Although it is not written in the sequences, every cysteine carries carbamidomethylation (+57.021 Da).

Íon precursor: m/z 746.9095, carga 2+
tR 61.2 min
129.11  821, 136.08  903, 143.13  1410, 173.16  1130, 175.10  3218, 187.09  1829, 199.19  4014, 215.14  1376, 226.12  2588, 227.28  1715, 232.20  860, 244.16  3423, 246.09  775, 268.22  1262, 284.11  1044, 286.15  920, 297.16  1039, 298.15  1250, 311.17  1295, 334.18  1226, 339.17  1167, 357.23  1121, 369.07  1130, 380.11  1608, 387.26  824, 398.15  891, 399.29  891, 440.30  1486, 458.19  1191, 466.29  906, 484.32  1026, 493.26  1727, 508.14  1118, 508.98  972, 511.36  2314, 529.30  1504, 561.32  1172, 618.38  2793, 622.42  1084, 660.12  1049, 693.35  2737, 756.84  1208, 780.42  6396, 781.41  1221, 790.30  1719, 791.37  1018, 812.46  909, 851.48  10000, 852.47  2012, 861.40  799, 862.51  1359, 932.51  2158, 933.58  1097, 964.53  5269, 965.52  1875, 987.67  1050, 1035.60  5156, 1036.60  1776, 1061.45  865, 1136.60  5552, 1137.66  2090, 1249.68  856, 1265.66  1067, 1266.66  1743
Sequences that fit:
* AATLTAIASANYVAR: 99%
Modifications: none | Chemical formula: C65H109N19O21 | Calculated monoisotopic mass: 1491.8045 Da | Error: -0.1 ppm | Intensity explained: 57% | Bonds covered: 11 of 14 | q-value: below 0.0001 | Protein match: Glycine dehydrogenase (decarboxylating) (gcvP, A0QYF7) | Residues: 766-780 | Protein's organism: Mycolicibacterium smegmatis | Precursor neutral mass: 1491.804 Da | Stretches of unproven order: N11-V13
Fragment ions:
imm(Y)	136.08
b2	143.13
y1	175.10
b3-H2O	226.12
b3	244.16
y2	246.09
b4-H2O	339.17
b4	357.23
b5-H2O	440.30
b5	458.19
b6-H2O	511.36
b6	529.30
y5	622.42
y6	693.35
y7	780.42
y7 M+1	781.41
y8	851.48
y8 M+1	852.47
y9	964.53
y9 M+1	965.52
y10	1035.60
y10 M+1	1036.60
y11	1136.60
y11 M+1	1137.66
y12	1249.68

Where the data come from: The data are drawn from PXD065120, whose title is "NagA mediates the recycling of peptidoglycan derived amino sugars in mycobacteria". organism=Mycolicibacterium smegmatis. Conditions of this sample: material: whole cells; medium: Middlebrook 7H9; time: mid-exponential phase (OD600 0.8); genotype: wild type. Digested with trypsin. Recorded on Orbitrap Fusion. Expect fragment mass errors of up to 0.5 m/z.